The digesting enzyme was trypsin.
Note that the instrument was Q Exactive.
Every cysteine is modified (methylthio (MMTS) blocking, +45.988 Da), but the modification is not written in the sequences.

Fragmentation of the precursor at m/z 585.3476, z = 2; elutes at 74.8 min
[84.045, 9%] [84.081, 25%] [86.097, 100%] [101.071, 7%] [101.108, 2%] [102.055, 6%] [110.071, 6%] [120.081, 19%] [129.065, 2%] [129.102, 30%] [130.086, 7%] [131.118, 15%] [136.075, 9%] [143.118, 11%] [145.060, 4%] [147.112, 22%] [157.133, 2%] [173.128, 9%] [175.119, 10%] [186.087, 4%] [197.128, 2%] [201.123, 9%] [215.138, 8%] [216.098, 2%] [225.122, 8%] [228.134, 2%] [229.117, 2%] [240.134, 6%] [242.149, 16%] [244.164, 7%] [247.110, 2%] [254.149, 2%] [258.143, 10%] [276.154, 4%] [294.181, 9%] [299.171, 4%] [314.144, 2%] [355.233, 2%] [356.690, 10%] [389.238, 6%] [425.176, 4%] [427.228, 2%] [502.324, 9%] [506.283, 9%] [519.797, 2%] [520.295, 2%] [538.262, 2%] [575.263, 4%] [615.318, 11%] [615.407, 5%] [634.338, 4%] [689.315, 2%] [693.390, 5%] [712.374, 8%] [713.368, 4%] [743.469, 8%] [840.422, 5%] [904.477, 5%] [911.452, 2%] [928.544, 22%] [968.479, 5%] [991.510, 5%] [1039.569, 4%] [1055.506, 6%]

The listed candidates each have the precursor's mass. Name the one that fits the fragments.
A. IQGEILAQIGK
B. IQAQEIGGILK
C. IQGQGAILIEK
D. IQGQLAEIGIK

Best fit: C

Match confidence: very strong
Annotation:
84.05	Imm-E-H2O
84.08	Imm-K-NH3
86.10	Imm-L/I
101.07	Imm-Q
101.11	Imm-K
102.06	Imm-E
129.07	internal GA
129.10	y(1)-H2O
130.09	y(1)-NH3
147.11	y(1)
186.09	internal QG
225.12	b(2)-NH3
242.15	b(2)
258.14	y(2)-H2O
276.15	y(2)
299.17	b(3)
314.14	internal QGQ
355.23	internal GAIL
389.24	y(3)
427.23	b(4)
502.32	y(4)
519.80	y(10)-H2O(2+)
520.30	y(10)-NH3(2+)
538.26	b(6)-NH3
615.41	y(5)
743.47	y(7)
928.54	y(9)
1039.57	y(10)-NH3